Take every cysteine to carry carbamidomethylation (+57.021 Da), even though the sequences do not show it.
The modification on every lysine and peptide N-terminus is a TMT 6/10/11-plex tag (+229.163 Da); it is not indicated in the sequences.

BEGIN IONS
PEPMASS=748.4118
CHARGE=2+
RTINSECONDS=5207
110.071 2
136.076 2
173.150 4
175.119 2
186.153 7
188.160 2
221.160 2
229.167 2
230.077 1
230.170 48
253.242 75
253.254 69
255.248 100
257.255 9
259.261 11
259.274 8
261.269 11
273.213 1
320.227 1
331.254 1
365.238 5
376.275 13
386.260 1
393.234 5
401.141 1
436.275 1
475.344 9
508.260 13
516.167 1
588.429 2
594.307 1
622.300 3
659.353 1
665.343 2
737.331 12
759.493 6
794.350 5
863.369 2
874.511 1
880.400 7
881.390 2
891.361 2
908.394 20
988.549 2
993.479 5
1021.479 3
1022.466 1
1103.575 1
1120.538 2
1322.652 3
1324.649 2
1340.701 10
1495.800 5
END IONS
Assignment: YDNDGNIVK - confident
Monoisotopic mass: 1494.8084 Da; Explained intensity: 32%; Bond coverage: 8 of 8; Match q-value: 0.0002; Organism: Mytilus galloprovincialis; Residues the ladder does not order: none
Fragment assignments:
ion	m/z
Imm-Y	136.076
intact tag	230.170
a(1)	365.238
y(1)	376.275
b(1)	393.234
int. NDGN	401.141
y(2)	475.344
b(2)	508.260
y(3)	588.429
a(3)	594.307
b(3)	622.300
b(4)	737.331
y(5)	759.493
b(5)	794.350
y(6)	874.511
a(6)	880.400
b(6)-NH3	891.361
b(6)	908.394
a(7)	993.479
b(7)	1021.479
b(8)	1120.538

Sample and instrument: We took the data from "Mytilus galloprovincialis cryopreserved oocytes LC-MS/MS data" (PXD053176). The sample was taken from Mytilus galloprovincialis. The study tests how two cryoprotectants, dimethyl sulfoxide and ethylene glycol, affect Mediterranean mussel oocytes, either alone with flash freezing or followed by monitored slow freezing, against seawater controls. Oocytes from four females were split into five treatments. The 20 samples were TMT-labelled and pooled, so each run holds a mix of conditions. The sample: material: oocytes; multiplexed conditions: seawater control, DMSO 1.5 M, ethylene glycol 1.5 M, each cryoprotectant with flash freezing or monitored slow freezing; fraction: 3. Digested with trypsin. Instrument used: LTQ Orbitrap Elite.